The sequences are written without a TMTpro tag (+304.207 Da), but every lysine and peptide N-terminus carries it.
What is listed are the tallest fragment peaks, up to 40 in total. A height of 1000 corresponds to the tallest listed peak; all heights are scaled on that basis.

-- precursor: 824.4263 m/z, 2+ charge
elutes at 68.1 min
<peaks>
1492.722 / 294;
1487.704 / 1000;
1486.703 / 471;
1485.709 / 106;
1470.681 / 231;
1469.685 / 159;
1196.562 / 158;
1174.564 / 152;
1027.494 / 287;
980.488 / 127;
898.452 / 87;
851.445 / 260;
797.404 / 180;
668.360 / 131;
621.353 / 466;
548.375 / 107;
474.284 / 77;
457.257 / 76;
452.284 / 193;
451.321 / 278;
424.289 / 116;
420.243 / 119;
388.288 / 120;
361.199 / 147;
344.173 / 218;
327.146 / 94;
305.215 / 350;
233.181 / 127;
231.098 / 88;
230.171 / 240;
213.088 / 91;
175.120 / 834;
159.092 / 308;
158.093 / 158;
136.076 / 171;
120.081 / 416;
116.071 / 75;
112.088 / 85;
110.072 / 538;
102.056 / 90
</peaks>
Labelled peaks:
102.056	Imm-E
112.088	Imm-R-NH3
120.081	Imm-F
158.093	y1-NH3
159.092	Imm-W
175.120	y1
213.088	internal ET-H2O
231.098	internal ET
305.215	intact tag
344.173	y2-NH3
361.199	y2
424.289	a1
452.284	b1
457.257	y3-NH3
474.284	y3
621.353	y4
668.360	b3
797.404	b4
851.445	y6
898.452	b5
980.488	y7
1027.494	b6
1174.564	b7
1196.562	y9
Candidate: FSEETEFLWR
Match probability: 0.99
Formula: C71[13C]7H111N15[15N]2O22
Cleavages seen: 8 of 9
Observed mass: 1646.838 Da
Order taken from the database: S2-E3

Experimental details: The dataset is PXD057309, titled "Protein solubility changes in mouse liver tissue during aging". Sample organism: Mus musculus. Conditions of this sample: run type: fraction series; material: liver; fraction: 40. Protease for the digest: trypsin. Acquisition: HCD on Orbitrap Exploris 480.